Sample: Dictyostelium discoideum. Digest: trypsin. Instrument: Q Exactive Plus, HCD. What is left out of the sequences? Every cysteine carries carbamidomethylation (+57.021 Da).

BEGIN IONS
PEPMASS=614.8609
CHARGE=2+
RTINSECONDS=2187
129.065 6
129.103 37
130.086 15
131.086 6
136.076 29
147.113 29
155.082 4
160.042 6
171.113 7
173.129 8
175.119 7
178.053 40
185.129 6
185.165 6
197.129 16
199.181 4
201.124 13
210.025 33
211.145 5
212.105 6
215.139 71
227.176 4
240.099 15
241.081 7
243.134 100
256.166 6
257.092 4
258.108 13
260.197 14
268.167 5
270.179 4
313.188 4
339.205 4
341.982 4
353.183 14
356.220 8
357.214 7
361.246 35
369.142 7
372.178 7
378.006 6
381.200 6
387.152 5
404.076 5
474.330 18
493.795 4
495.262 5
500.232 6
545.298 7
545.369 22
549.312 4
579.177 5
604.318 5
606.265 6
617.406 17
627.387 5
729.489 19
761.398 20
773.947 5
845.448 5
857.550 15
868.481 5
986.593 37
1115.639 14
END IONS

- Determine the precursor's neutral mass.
  Using (m/z − 1.00728) × 2, the mass is 1227.707 Da.

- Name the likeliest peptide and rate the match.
  IEEQLAAITLK
Probability correct: 0.99

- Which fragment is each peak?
  129.10: y1-H2O+ | 130.09: y1-NH3+ | 147.11: y1+ | 185.13: internal LA | 215.14: a2+ | 240.10: internal EQ-H2O | 243.13: b2+ | 256.17: internal LAA | 258.11: internal EQ | 260.20: y2+ | 313.19: internal QLA | 357.21: internal AAIT | 361.25: y3+ | 369.14: internal EEQ-H2O | 372.18: b3+ | 387.15: internal EEQ | 474.33: y4+ | 493.80: y9++ | 500.23: b4+ | 545.37: y5+ | 549.31: y10-H2O++ | 729.49: y7+ | 857.55: y8+ | 868.48: b8+ | 986.59: y9+ | 1115.64: y10+